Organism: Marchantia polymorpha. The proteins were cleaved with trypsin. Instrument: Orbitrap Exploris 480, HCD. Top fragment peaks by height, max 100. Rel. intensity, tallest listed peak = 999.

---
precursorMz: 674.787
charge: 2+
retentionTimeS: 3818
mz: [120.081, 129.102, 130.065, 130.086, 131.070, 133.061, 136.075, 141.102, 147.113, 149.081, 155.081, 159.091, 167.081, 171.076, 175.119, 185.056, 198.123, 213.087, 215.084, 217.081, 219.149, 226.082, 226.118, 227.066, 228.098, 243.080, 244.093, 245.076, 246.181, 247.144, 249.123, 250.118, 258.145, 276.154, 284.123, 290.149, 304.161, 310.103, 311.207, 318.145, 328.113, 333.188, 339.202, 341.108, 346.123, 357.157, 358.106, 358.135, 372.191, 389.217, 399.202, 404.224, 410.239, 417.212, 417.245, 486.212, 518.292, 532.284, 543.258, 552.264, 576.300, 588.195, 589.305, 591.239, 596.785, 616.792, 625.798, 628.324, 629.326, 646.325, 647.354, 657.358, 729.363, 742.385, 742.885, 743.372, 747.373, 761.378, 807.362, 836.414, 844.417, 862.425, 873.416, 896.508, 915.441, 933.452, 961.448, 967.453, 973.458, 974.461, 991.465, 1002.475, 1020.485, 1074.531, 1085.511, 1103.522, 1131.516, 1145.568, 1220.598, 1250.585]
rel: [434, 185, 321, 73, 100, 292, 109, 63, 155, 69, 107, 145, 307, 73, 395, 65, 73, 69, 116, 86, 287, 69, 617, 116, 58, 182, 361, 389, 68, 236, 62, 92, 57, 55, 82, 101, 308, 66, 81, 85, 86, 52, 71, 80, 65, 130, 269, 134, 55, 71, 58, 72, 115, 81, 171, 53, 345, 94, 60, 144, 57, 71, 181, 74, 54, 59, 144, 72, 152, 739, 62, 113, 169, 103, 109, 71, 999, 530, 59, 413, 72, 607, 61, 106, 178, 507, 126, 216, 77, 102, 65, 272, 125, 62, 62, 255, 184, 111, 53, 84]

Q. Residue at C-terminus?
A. Arginine, R.

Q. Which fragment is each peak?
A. y1 +R at 175.119 | y2 +E at 304.161 | y3 +I at 417.245 | y4 +T at 518.292 | y6 +DQ at 761.378 | y7 +T at 862.425 | y8 +E at 991.465 | b2 +[Gln->pyro-Glu]-QM at 243.080 | b3 +D at 358.106 | b5 +ET at 588.195 | y5-NH3 at 629.326 | y6-H2O at 743.372 | y6-H2O++ at 372.191 | y7-H2O at 844.417 | y8-H2O at 973.458 | a2 at 215.084 | int DET-H2O at 328.113 | int DET at 346.123

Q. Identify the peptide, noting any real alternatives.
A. [Gln->pyro-Glu]-QMDETDQTIER
Reliability: 0.99

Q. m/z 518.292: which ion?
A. At m/z 518.292: y4, corresponding to the last 4 residues (TIER), charge 1+.

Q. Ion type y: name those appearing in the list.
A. y1, y2, y3, y4, y6, y7 and y8.